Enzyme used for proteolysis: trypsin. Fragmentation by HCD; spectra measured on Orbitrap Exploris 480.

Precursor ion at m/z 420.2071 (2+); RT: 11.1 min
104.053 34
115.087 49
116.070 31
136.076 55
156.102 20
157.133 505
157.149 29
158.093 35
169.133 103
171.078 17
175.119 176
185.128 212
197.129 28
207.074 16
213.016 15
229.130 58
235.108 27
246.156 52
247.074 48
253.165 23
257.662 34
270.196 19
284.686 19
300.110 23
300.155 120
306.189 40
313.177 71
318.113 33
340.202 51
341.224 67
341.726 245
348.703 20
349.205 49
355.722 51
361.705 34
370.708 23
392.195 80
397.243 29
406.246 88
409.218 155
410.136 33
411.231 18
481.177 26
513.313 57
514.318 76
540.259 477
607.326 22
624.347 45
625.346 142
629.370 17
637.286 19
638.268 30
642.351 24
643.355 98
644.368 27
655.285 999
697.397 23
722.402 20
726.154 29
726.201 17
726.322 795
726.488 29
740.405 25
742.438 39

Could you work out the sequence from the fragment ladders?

The neutral mass is 838.400 Da for the 2+ precursor at m/z 420.2071.

In the y series, reading runs from the C-terminus and begins at water plus a proton (19.018):
y1 175.119: +156.101 = R
y2 246.156: +71.037 = A
y3 409.218: +163.062 = Y
y4 540.259: +131.041 = M
y5 655.285: +115.026 = D
y6 726.322: +71.037 = A
MH+ exceeds the last y ion by 113.08, corresponding to L/I

b ions, from the N-terminus, starting at a proton (1.007):
b2 185.128: +184.121 = perhaps A + L/I (order unknown)
b3 300.155: +115.027 = D

The assignment is LADMYAR, and calculation gives its mass as 838.401 Da. The ladders do not distinguish L from I.

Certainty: 99%
Labelled peaks:
175.12: y1
246.16: y2
409.22: y3
540.26: y4
655.29: y5
726.32: y6
185.13: b2
300.16: b3
158.09: y1-NH3
229.13: y2-NH3
392.20: y3-NH3
157.13: a2
235.11: int. YA
247.07: int. DM
318.11: int. ADM
410.14: int. DMY
481.18: int. ADMY
104.05: imm. M
136.08: imm. Y